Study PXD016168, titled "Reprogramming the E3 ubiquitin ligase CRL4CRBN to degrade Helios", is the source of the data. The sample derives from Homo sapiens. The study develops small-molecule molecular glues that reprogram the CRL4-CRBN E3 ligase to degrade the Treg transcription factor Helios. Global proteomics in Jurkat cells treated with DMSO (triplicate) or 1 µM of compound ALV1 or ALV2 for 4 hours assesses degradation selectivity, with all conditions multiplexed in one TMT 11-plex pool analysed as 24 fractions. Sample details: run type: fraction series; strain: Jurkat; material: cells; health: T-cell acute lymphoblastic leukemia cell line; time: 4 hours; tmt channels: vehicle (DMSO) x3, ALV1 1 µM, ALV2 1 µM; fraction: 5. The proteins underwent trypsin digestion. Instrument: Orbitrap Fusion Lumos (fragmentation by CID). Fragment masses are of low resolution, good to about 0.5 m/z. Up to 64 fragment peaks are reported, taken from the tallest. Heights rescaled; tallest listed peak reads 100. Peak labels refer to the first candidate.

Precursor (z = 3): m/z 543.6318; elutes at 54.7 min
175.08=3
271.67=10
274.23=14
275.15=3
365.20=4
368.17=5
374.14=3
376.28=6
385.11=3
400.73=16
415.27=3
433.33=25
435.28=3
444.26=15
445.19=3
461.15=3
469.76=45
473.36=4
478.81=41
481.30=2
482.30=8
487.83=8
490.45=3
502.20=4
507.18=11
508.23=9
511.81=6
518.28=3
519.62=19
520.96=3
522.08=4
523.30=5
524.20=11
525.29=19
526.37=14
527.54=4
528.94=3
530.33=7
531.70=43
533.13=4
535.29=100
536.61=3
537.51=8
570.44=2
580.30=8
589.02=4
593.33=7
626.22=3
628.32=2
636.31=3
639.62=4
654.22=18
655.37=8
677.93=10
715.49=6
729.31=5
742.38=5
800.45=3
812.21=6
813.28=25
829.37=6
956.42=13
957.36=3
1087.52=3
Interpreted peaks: 175.08 is y(1) | 374.14 is y(3) | 271.67 is y(5)++ | 742.38 is y(7) | 829.37 is y(8) | 415.27 is y(8)++ | 507.18 is y(10)++ | 729.31 is b(5) | 800.45 is b(6) | 400.73 is b(6)++ | 444.26 is b(7)++ | 487.83 is b(8)++ | 1087.52 is b(9) | 628.32 is b(11)++ | 524.20 is y(5)-H2O | 525.29 is y(5)-NH3 | 956.42 is b(8)-H2O | 478.81 is b(8)-H2O++ | 535.29 is b(9)-H2O++ | 957.36 is b(8)-H2O M+1
Best candidate: [TMT6plex]-ADAEIASSLPAAQR (very high)
Formula: C66[13C]4H118N19[15N]O24; Calculated mass: 1627.8732 Da; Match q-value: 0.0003; Taxon: Homo sapiens; Residues whose order the peaks leave open: A1-E4, P10-A11, A12-Q13